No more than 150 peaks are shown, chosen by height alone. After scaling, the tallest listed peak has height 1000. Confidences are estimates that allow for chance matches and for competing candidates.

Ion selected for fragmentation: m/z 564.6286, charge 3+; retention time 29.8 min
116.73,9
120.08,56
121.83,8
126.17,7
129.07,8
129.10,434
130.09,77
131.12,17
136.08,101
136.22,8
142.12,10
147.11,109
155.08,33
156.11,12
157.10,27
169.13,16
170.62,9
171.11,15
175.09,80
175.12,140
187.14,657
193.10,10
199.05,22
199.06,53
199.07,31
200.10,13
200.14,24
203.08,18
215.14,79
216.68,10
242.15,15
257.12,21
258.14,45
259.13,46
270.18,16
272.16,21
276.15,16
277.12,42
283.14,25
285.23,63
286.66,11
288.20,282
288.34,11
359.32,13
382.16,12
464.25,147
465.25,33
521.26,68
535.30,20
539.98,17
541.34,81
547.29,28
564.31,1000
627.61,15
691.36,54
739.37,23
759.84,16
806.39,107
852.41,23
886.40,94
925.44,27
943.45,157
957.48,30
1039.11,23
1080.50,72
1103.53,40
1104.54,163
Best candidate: TLGVLQHHDAVSGTEK (high)
Modified residues: none
Mass error: +0.1 ppm
Bond coverage: 9 of 15
From protein: Alpha-mannosidase (A0A3Q0KLW3)
Taxon: Schistosoma mansoni
Fragment annotation: 147.11 [y1+], 276.15 [y2+], 521.26 [y5+], 691.36 [y7+], 806.39 [y8+], 943.45 [y9+], 1080.50 [y10+], 739.37 [y14++], 215.14 [b2+], 272.16 [b3+], 129.10 [y1-H2O+], 130.09 [y1-NH3+], 258.14 [y2-H2O+], 259.13 [y2-NH3+], 925.44 [y9-H2O+], 187.14 [a2+], 270.18 [internal-LGV]

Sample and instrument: The sample under study is from Schistosoma mansoni. Sample conditions: material: esophageal fragment; time: adult, 45 days after mouse infection. The digesting enzyme was trypsin.